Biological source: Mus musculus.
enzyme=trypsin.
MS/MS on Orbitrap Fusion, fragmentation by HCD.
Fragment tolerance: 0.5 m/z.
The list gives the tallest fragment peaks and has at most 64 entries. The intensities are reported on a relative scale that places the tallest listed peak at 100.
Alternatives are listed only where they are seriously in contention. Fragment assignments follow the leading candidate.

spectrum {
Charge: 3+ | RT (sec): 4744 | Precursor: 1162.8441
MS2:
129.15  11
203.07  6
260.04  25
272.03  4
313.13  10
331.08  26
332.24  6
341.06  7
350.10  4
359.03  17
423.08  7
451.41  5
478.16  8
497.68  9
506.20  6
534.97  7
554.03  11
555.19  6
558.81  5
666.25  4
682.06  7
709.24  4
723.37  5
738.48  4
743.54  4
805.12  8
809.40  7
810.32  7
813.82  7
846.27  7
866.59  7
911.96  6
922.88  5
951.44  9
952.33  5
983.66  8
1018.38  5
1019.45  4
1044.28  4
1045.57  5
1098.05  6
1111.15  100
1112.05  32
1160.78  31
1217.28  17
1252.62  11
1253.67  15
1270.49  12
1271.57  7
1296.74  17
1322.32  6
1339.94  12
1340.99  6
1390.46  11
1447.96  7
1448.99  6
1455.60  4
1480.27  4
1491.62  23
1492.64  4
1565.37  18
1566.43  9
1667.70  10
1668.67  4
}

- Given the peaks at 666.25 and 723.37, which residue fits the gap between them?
  The match is glycine (G): gap 57.12, residue mass 57.02.

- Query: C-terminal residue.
  Lysine, K.

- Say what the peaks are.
  y5 (666.25); y6 +G (723.37); y9 +FSS (1044.28); y11 +PE (1270.49); y13 +AN (1455.60); y15 +PD (1667.70); y20++ (1111.15); y21++ +V (1160.78); y22++ +I (1217.28); y23++ +A (1252.62); y25++ +SS (1339.94); y26++ +T (1390.46); y28++ +SD (1491.62); b2 +SD (203.07); b3 +G (260.04); b4 +V (359.03); b5 +F (506.20); b8 +SDT (809.40); y1-H2O (129.15); b4-H2O (341.06); a4 (331.08); a5 (478.16); y11 isotope (1271.57); y15 isotope (1668.67)

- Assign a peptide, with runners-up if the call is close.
  SDGVFSDTSSAIVPSTHMPDANPEFSSGEMQMK
Probability: 0.99

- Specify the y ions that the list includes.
  y5, y6, y9, y11, y13, y15, y20, y21, y22, y23, y25, y26 and y28.

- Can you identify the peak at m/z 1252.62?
  The peak at m/z 1252.62 is y23++: the last 23 residues (AIVPSTHMPDANPEFSSGEMQMK), charge 2+.

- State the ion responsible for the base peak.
  The signal at m/z 1111.15 corresponds to y20++, namely the last 20 residues (PSTHMPDANPEFSSGEMQMK), charge 2+.